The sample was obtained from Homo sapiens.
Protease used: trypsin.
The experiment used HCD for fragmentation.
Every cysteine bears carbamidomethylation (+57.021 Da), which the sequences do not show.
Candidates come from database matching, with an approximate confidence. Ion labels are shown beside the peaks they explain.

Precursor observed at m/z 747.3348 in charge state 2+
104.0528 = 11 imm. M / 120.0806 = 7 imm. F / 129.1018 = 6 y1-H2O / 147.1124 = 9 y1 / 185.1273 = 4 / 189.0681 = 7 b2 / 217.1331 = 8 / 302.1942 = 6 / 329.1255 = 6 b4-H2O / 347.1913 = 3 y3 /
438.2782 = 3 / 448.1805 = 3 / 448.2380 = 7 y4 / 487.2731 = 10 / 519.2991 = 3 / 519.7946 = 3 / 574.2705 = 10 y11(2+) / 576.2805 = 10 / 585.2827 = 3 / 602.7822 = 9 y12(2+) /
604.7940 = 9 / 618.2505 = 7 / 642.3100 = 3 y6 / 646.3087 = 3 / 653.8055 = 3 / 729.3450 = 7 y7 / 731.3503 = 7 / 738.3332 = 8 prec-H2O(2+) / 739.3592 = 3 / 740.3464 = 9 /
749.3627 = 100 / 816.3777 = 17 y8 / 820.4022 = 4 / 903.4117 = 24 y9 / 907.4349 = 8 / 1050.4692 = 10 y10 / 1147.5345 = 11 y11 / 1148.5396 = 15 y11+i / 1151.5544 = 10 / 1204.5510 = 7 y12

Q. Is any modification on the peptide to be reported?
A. None.

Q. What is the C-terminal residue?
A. Residue: lysine (K).

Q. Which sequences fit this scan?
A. {"MGTGPFSSSGHTAEK": "99%"}

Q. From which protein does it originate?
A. Histone-lysine N-methyltransferase 2D (KMT2D, O14686), residues 3168 to 3182.

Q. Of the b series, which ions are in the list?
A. b2.

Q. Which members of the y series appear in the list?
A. y1, y3, y4, y6, y7, y8, y9, y10, y11 and y12.